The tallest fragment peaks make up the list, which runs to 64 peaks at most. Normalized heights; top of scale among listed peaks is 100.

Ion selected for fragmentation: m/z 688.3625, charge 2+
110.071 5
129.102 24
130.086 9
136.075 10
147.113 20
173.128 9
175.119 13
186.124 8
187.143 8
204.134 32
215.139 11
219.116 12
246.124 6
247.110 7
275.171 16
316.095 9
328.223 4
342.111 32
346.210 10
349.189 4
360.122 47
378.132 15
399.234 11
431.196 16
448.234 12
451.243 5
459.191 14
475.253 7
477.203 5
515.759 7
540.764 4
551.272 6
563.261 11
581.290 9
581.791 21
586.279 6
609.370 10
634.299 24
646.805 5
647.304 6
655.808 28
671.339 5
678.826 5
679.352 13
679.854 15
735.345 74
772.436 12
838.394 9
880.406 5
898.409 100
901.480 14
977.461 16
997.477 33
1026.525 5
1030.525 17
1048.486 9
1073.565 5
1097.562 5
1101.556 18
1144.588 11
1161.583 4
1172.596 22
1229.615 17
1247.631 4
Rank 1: RLEPLYEEAAGK
Confidence: confident, 99%
Molecular formula: C61H98N16O20; Theoretical neutral mass: 1374.7143 Da; Mass error: -2.8 ppm; Matched intensity: 33%; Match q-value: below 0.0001
Peak annotations:
y(1) +K 147.113
y(2) +G 204.134
y(3) +A 275.171
y(4) +A 346.210
y(5) +E 475.253
b(3) +RLE 399.234
b(5) +PL 609.370
b(6) +Y 772.436
b(7) +E 901.480
b(7)^2+ 451.243
b(8) +E 1030.525
b(8)^2+ 515.759
b(9) +A 1101.556
b(10) +A 1172.596
b(11) +G 1229.615
y(1)-H2O 129.102
y(1)-NH3 130.086
y(2)-H2O 186.124
y(6)-H2O 586.279
a(9) 1073.565
p-H2O^2+ 679.352
p-NH3^2+ 679.854
immonium Y 136.075

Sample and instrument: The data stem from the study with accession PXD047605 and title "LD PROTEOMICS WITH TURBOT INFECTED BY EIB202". The biological material was derived from Scophthalmus maximus. Proteolysis was carried out with trypsin. The fragmentation method was HCD, and the measurements were made on Q Exactive HF.